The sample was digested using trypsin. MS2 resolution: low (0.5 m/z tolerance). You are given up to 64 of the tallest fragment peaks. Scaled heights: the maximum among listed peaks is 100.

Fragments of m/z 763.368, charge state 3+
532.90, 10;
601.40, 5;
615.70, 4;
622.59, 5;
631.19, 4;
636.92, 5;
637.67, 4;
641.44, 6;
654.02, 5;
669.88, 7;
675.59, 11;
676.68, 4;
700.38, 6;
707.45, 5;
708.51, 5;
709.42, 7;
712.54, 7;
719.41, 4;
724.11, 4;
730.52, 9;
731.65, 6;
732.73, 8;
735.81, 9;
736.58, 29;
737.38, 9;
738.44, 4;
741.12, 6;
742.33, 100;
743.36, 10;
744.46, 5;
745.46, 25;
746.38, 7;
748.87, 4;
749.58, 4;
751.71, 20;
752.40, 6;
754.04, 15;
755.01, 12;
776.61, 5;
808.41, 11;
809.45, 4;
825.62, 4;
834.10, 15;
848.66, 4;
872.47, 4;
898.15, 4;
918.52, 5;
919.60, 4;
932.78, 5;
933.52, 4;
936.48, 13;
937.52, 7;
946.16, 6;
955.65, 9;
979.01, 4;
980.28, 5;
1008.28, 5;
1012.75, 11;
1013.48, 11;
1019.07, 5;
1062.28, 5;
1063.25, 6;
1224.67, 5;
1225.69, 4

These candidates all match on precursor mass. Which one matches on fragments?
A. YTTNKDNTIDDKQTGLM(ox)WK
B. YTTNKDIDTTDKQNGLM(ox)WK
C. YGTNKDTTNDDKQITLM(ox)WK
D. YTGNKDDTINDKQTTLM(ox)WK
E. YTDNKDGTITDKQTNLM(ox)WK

E

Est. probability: 99%
Fragment ions: 707.45 is y5; 808.41 is y6 +T; 936.48 is y7 +Q; 532.90 is y8^2 +K; 834.10 is y14^2; 898.15 is y15^2 +K; 1012.75 is y17^2 +DN; 675.59 is y17^3; 1224.67 is b11; 809.45 is y6 iso1; 937.52 is y7 iso1; 1225.69 is b11 iso1